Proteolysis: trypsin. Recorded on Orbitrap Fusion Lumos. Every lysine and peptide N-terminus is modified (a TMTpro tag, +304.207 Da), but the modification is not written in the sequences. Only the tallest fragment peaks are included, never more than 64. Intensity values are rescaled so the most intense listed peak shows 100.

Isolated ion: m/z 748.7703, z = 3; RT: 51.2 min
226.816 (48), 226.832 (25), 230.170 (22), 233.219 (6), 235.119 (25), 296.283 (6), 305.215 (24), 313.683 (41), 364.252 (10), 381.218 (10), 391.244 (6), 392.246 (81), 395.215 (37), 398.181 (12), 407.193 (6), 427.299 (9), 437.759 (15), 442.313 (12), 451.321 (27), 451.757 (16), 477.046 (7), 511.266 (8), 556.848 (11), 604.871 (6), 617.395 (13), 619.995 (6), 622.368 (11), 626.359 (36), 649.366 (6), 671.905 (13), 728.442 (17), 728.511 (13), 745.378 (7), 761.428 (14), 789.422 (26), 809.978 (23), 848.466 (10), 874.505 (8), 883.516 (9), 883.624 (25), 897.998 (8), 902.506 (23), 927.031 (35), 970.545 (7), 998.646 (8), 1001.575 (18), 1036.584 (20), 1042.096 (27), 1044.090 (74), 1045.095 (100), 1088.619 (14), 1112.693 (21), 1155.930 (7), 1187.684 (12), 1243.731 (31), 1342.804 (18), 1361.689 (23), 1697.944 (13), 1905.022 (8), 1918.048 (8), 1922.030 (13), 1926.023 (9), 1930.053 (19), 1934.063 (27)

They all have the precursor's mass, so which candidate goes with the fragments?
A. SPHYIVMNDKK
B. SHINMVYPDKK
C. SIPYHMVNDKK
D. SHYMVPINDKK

Answer: A
Totals of matched b and y ions: 22 for A, 7 for B, 13 for C and 9 for D.

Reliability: high
Peaks accounted for:
internal-PH	235.119
whole tag	305.215
b3 2+	313.683
a1	364.252
b1	392.246
b4 2+	395.215
internal-PHY	398.181
y2 2+	442.313
y1	451.321
b5 2+	451.757
internal-PHYI	511.266
y4 2+	556.848
y5 2+	622.368
b3	626.359
y6 2+	671.905
y7 2+	728.442
a4	761.428
b4	789.422
y8 2+	809.978
a5	874.505
y2	883.624
b5	902.506
y10 2+	927.031
y3	998.646
b6	1001.575
y4	1112.693
y5	1243.731
y6	1342.804
b9	1361.689